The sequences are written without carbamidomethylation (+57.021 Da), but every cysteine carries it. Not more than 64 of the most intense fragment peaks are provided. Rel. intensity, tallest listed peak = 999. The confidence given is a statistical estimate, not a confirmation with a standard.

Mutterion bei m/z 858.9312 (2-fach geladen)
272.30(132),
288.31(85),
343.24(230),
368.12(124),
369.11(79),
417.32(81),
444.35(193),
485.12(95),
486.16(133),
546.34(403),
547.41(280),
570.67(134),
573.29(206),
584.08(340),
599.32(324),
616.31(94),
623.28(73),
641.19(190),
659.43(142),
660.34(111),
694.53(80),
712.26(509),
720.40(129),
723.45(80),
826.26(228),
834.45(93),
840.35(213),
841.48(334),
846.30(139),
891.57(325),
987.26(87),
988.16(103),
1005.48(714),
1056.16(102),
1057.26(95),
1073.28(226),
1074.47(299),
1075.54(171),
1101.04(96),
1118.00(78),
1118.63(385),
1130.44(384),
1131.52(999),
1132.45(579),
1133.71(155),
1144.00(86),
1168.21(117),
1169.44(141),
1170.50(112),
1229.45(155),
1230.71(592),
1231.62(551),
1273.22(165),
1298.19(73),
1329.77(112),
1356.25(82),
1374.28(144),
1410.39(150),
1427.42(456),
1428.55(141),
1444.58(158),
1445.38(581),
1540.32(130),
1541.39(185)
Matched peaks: 272.30 is y2 | 288.31 is a3 | 343.24 is y3 | 444.35 is y4 | 486.16 is b5 | 573.29 is y5 | 599.32 is b6 | 616.31 is y11++ | 694.53 is b7-H2O | 712.26 is b7 | 720.40 is y6 | 826.26 is b8 | 834.45 is y7 | 891.57 is y8 | 1005.48 is y9 | 1118.63 is y10 | 1231.62 is y11
Proposed peptide: DAEGLLINGNFETAPR (confidence 99%)
Modified residues: none
Matched intensity: 31%
Backbone bonds with an ion: 10 of 15
Protein: Os03g0807700 protein (Os03g0807700, A3ANV4)
Residues: 50-65
Precursor neutral mass: 1715.848 Da

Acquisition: The sample was obtained from Oryza sativa. Sample details: material: undifferentiated cultured cells; extract: tryptic digest; fraction: SCX fraction 1. Protease for the digest: trypsin. Spectrometer: LTQ Orbitrap. Expect fragment mass errors of up to 0.5 m/z.